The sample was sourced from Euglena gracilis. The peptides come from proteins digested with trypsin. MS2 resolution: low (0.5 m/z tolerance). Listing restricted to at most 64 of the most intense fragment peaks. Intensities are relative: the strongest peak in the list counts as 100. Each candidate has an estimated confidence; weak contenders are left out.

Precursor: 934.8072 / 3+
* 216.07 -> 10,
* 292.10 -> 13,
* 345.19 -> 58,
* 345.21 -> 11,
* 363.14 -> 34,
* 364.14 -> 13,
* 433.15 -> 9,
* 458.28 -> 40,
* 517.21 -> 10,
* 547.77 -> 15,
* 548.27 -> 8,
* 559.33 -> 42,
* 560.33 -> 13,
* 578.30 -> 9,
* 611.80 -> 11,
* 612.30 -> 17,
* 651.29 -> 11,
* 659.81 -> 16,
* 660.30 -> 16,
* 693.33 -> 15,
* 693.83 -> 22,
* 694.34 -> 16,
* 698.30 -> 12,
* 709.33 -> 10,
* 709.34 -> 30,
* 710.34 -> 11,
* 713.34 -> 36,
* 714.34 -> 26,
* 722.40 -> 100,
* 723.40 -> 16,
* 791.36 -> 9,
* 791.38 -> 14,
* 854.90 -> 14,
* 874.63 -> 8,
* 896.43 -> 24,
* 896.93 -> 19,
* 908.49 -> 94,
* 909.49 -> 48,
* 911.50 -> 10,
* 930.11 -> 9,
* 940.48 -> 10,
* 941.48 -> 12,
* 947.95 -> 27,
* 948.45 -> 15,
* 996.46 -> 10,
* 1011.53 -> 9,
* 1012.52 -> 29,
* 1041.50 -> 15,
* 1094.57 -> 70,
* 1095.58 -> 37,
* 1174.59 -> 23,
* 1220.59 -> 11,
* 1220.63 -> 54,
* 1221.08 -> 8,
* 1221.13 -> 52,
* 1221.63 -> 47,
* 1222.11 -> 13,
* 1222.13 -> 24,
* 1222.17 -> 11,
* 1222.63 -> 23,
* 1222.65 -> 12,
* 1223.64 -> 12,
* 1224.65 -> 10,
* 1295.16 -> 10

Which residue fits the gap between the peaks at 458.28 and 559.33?
With a residue mass of 101.05, threonine (T) matches the gap of 101.05.

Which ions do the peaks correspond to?
- y3 +GLR, 345.19
- y4 +I, 458.28
- y5 +T, 559.33
- y6 +Y, 722.40
- y7 +W, 908.49
- y8 +W, 1094.57
- y8²⁺, 547.77
- y9 +Q, 1222.63
- y9²⁺, 611.80
- y10²⁺ +Y, 693.33
- y14²⁺, 896.43
- y21²⁺, 1220.63
- b2 +SQ, 216.07
- b3 +F, 363.14
- b5 +PG, 517.21
- b7 +PV, 713.34
- b9 +NI, 940.48
- b10 +A, 1011.53
- b11 +Y, 1174.59
- b13²⁺ +SG, 659.81
- b14²⁺ +V, 709.34
- b15²⁺ +Y, 791.38
- b16²⁺ +Q, 854.90
- b17²⁺ +W, 947.95
- b18²⁺ +W, 1041.50
- y5+i, 560.33
- y6+i, 723.40
- y7+i, 909.49
- y8+i, 1095.58

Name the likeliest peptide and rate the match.
SQFPGPVNIAYSGVYQWWYTIGLR
How sure: very strong

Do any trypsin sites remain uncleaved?
No missed cleavages.

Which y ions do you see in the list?
y3, y4, y5, y6, y7, y8, y9, y10, y14 and y21.

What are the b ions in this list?
b2, b3, b5, b7, b9, b10, b11, b13, b14, b15, b16, b17 and b18.